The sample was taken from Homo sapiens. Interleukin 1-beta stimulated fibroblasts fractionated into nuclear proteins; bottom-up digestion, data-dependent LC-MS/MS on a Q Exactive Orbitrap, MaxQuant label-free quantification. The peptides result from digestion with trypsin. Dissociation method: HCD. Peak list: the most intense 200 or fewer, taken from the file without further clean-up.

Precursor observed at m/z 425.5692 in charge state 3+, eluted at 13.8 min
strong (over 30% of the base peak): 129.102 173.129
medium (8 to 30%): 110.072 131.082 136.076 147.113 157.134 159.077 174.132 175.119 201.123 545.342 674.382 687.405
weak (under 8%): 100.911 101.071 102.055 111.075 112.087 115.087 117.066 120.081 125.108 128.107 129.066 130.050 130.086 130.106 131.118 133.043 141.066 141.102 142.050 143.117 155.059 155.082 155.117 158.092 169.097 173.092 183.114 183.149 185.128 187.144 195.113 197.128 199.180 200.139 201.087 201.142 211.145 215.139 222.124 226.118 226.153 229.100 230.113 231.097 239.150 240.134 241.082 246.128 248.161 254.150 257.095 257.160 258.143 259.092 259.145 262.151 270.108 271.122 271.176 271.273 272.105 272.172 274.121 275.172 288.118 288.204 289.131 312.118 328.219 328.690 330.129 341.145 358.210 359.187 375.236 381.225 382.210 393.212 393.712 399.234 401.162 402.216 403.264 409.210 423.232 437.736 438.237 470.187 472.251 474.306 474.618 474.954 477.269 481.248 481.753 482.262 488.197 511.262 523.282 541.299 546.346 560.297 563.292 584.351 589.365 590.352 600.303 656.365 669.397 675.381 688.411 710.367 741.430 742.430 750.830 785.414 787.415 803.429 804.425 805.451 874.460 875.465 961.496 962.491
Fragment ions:
m/z 147.113: y1
m/z 275.172: y2
m/z 403.264: y3
m/z 474.306: y4
m/z 545.342: y5
m/z 674.382: y6
m/z 803.429: y7
m/z 402.216: y7(2+)
m/z 874.460: y8
m/z 437.736: y8(2+)
m/z 961.496: y9
m/z 481.248: y9(2+)
m/z 201.123: b2
m/z 129.102: y1-H2O
m/z 130.086: y1-NH3
m/z 257.160: y2-H2O
m/z 258.143: y2-NH3
m/z 656.365: y6-H2O
m/z 328.690: y6-H2O(2+)
m/z 785.414: y7-H2O
m/z 393.212: y7-H2O(2+)
m/z 472.251: y9-H2O(2+)
m/z 183.114: b2-H2O
m/z 173.129: a2
m/z 131.082: int SA-CO
m/z 141.066: int SA-H2O
m/z 159.077: int SA
m/z 173.092: int AE-CO
m/z 200.139: int AK
m/z 201.087: int AE
m/z 231.097: int EE-CO
m/z 241.082: int EE-H2O
m/z 259.092: int EE
m/z 270.108: int SAE-H2O
m/z 271.176: int AAK
m/z 288.118: int SAE
m/z 312.118: int AEE-H2O
m/z 330.129: int AEE
m/z 399.234: int AAKQ
m/z 101.071: imm. Q
m/z 102.055: imm. E
m/z 130.106: y1-H2O M+1
m/z 174.132: a2 M+1
m/z 201.142: int AK M+1
m/z 259.145: y2-NH3 M+1
m/z 393.712: y7-H2O(2+) M+1
m/z 438.237: y8(2+) M+1
m/z 481.753: y9(2+) M+1
m/z 546.346: y5 M+1
m/z 675.381: y6 M+1
m/z 804.425: y7 M+1
m/z 875.465: y8 M+1
m/z 962.491: y9 M+1
Ranked matches:
#1 SLLSAEEAAKQK (0.99)
Formula: C54H95N15O20
Calculated monoisotopic mass: 1273.6878 Da
Bond coverage: 10 of 11
Protein: Staphylococcal nuclease domain-containing protein 1 (SND1, Q7KZF4)
Protein positions: 642-653
Order not shown by the fragments: S1-L2